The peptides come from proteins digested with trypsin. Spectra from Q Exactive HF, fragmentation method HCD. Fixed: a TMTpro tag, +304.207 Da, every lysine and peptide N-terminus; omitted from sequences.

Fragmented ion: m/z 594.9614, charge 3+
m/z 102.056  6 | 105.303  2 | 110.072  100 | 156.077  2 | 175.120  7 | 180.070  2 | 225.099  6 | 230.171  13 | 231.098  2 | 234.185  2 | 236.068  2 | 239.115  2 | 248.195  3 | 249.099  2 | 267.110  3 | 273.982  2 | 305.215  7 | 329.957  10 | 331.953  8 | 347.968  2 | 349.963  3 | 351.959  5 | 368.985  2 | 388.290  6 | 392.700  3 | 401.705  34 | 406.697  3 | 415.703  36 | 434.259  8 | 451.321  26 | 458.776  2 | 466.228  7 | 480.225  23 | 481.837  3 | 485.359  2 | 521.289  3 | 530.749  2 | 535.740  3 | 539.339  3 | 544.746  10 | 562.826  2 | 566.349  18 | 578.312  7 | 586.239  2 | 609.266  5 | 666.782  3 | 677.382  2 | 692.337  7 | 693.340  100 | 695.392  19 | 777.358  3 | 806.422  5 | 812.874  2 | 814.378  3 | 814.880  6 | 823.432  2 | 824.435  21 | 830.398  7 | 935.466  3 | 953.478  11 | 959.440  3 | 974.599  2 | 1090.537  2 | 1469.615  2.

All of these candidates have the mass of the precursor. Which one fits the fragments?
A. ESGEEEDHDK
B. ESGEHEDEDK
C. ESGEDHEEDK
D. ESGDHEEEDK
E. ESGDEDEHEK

ESGDHEEEDK (D). Match counts for b and y ions: 7 for A, 9 for B, 12 for C, 17 for D and 7 for E.

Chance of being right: 99%
Peak labels: 693.340 [b4] | 110.072 [Imm-H] | 415.703 [b5++] | 451.321 [y1] | 480.225 [b6++] | 824.435 [y4] | 695.392 [y3] | 566.349 [y2] | 953.478 [y5] | 544.746 [b7++] | 434.259 [b1] | 305.215 [whole tag] | 830.398 [b5] | 578.312 [b3] | 102.056 [Imm-E] | 806.422 [y4-H2O] | 609.266 [b8++] | 666.782 [b9++] | 535.740 [b7-H2O++] | 406.697 [b5-H2O++] | 267.110 [internal-HE] | 935.466 [y5-H2O] | 521.289 [b2] | 959.440 [b6] | 1090.537 [y6] | 249.099 [internal-HE-H2O] | 677.382 [y3-H2O] | 239.115 [internal-HE-CO]